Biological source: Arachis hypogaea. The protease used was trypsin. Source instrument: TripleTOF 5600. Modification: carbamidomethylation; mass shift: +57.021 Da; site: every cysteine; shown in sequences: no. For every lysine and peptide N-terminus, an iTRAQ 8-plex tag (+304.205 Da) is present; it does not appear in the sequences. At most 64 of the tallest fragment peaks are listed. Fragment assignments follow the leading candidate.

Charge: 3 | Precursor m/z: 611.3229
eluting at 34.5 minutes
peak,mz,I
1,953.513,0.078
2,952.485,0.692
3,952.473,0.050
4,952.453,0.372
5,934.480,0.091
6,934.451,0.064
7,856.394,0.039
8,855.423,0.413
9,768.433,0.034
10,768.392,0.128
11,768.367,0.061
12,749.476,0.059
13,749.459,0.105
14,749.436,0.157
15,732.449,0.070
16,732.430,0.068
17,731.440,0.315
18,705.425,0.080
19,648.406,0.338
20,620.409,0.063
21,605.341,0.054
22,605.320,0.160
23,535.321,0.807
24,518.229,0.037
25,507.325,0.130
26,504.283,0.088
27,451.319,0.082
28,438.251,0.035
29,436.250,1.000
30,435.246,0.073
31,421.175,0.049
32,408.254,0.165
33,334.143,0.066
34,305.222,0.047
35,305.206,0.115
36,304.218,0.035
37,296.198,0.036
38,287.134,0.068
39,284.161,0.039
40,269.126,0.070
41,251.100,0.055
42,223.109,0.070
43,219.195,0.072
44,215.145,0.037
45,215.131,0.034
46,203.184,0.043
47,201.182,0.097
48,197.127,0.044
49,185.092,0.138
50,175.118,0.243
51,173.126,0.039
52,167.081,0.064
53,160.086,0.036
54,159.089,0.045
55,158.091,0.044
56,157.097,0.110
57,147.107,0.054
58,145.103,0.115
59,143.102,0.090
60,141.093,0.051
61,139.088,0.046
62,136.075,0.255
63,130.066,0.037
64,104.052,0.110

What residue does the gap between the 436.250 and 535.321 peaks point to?
The spacing comes out at 99.071. That corresponds to valine (V), residue mass 99.068.

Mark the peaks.
y1 +R at 175.118 | y4 +SLE at 504.283 | y5 +T at 605.320 | y6 +Y at 768.392 | y7 +S at 855.423 | y8 +P at 952.473 | b1 +M at 436.250 | b2 +V at 535.321 | b3 +L at 648.406 | b4 +T at 749.459 | y1-17 at 158.091 | y2-17 at 287.134 | y8-18 at 934.451 | b4-18 at 731.440 | a1 at 408.254 | a2 at 507.325 | a3 at 620.409 | internal PS-28 at 157.097 | internal PS-18 at 167.081 | internal PS at 185.092 | internal SY-28 at 223.109 | internal SY at 251.100 | imm. M at 104.052 | imm. Y at 136.075 | b4-18 13C at 732.449

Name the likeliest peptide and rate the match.
MVLTMPSYTSLER, 99%